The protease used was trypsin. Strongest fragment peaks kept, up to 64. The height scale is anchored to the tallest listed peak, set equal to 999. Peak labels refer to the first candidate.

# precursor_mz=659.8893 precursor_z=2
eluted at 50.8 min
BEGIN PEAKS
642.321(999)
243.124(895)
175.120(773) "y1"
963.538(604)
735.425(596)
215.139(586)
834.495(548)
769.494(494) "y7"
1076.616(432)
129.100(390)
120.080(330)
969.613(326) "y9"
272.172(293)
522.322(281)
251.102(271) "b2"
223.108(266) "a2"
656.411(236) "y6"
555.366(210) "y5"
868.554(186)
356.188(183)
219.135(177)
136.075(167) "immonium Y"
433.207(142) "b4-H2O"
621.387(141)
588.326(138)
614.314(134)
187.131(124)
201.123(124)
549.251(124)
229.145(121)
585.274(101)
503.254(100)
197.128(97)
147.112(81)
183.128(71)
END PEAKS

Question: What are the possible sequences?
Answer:
1) SYVTVITGPLIR [0.99]

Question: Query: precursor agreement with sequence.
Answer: That is an error of -1.2 ppm, since the calculated m/z is 659.8901.

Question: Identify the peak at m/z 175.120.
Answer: It is y1 at m/z 175.120: the last residue (R), charge 1+.

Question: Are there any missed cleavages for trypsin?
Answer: Count: 0.

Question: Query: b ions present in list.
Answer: b2.